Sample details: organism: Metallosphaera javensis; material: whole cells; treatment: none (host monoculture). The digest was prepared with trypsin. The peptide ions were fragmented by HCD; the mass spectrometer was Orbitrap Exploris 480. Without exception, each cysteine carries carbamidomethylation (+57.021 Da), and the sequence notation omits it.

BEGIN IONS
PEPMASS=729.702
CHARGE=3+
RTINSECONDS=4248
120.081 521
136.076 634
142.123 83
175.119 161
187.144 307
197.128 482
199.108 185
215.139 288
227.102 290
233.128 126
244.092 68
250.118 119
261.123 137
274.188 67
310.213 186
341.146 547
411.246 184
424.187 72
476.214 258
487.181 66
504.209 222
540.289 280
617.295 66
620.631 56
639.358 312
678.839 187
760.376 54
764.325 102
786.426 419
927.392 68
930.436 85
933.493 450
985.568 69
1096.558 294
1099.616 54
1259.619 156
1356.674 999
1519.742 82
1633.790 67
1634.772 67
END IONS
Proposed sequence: LTLPENYPYYFFVEHVR, 0.99
Modifications: none
Monoisotopic mass: 2186.0837 Da
Intensity explained: 90%
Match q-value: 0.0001
Neutral mass: 2186.084 Da
Fragment matches: immonium F at 120.081, immonium Y at 136.076, y1 at 175.119, a2 at 187.144, b2-H2O at 197.128, int. PE-CO at 199.108, b2 at 215.139, int. PE at 227.102, int. YP-CO at 233.128, int. EN at 244.092, int. YP at 261.123, y2 at 274.188, b3-H2O at 310.213, int. PEN at 341.146, y3 at 411.246, int. YPY at 424.187, int. PENY at 504.209, y4 at 540.289, y14³⁺ at 620.631, y5 at 639.358, y10²⁺ at 678.839, y11²⁺ at 760.376, int. PENYPY at 764.325, y6 at 786.426, y14²⁺ at 930.436, y7 at 933.493, y8 at 1096.558, y9 at 1259.619, y10 at 1356.674, y11 at 1519.742, y12 at 1633.790